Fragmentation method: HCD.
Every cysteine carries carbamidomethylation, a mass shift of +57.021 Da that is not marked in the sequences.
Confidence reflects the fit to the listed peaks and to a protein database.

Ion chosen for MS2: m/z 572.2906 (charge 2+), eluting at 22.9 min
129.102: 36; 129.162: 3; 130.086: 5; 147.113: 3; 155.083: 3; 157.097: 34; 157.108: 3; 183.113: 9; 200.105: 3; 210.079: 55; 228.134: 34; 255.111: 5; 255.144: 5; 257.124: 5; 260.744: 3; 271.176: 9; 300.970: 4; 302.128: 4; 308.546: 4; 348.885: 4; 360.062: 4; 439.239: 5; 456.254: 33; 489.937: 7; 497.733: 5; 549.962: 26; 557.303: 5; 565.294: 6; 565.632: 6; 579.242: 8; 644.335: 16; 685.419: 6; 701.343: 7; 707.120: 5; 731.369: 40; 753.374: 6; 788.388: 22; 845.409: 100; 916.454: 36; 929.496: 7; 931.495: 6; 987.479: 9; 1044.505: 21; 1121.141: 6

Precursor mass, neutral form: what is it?
1142.567 Da, the result of (m/z minus 1.00728) times 2.

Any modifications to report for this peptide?
None to report.

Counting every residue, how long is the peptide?
Residue count: 13.

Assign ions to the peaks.
a2+ 129.102; b2+ 157.097; y1-H2O+ 157.108; GAA internal 200.105; b3+ 228.134; y2-NH3+ 255.144; GAAG internal 257.124; y4+ 456.254; y5+ 557.303; y6+ 644.335; y7+ 731.369; y8+ 788.388; y9+ 845.409; y10+ 916.454; y11+ 987.479; y12+ 1044.505

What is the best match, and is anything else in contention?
{"VGAAGGSSTPSPR": "99%"}

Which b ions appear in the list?
b2 and b3.